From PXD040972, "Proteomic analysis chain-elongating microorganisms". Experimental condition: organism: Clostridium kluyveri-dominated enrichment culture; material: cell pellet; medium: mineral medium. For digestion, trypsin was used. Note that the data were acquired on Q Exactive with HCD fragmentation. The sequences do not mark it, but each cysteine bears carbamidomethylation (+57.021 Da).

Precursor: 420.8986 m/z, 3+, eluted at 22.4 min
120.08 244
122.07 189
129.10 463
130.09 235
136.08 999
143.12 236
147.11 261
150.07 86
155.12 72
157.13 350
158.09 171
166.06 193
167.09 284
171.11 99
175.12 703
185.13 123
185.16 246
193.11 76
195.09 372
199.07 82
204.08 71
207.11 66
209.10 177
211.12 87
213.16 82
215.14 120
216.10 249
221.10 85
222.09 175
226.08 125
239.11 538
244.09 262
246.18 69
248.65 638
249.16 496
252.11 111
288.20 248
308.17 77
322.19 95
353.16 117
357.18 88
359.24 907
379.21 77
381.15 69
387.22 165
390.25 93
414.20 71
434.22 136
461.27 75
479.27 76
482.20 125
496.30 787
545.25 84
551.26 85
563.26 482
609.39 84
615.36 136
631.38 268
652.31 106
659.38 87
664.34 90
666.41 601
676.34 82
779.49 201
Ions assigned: y1+ at 175.12 | y2+ at 288.20 | y3+ at 359.24 | y4+ at 496.30 | y4++ at 248.65 | y6+ at 666.41 | y7+ at 779.49 | y7++ at 390.25 | y10+++ at 387.22 | b2+ at 239.11 | b3+ at 353.16 | b4+ at 482.20 | b6+ at 652.31 | y1-NH3+ at 158.09 | y4-NH3+ at 479.27 | b2-H2O+ at 221.10 | a2+ at 211.12 | internal GIH at 308.17 | internal IHA at 322.19 | internal NEI at 357.18 | internal GIHA at 379.21 | internal HNE at 381.15 | internal NEIG at 414.20
ID: THNEIGIHAIR, probability 0.99
Modifications: none; Cleavages seen: 10 of 10; Neutral mass: 1259.674 Da